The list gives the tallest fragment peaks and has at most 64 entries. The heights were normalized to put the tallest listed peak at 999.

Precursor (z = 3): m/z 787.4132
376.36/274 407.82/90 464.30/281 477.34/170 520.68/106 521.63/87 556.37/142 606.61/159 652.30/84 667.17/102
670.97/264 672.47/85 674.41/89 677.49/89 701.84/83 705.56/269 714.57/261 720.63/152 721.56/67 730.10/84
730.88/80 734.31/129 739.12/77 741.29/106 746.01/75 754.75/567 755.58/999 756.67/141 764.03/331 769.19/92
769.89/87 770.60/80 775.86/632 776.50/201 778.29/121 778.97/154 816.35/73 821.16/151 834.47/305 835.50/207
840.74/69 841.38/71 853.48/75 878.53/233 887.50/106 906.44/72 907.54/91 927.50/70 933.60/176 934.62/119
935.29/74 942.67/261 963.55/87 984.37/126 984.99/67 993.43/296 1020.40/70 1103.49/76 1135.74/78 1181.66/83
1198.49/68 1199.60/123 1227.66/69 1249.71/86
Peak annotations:
y1 +K(tmt)	376.36
y2 +T	477.34
y5 +NDQ	834.47
y6 +V	933.60
y9 +DNS	1249.71
b5^2+	407.82
b6 +I	927.50
b6^2+	464.30
b8^2+ +LA	556.37
b10^2+ +DN	670.97
b11^2+ +S	714.57
b12^2+ +V	764.03
b13^2+ +N	821.16
b14^2+ +D	878.53
b15^2+ +Q	942.67
b11-18^2+	705.56
a4	672.47
y5 M+1	835.50
y6 M+1	934.62
Sequence: (tmt)-GHFENILADNSVNDQTK(tmt)
Confidence in the match: high
Mods: a TMT 6/10/11-plex tag on the N-terminus and a TMT 6/10/11-plex tag on K17; Elemental formula: C96[13C]8H164N26[15N]2O34; Bonds covered: 10 of 16; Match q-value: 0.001; Peptide ends: one end was not made by the enzyme; Stretches of unproven order: G1-N5, L7-A8, D9-N10

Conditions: The sample derives from Homo sapiens. Recorded for this sample: fraction: 2. The proteins underwent trypsin digestion. Acquisition details: instrument Orbitrap Fusion Lumos, fragmentation CID. MS2 resolution: low (0.5 m/z tolerance).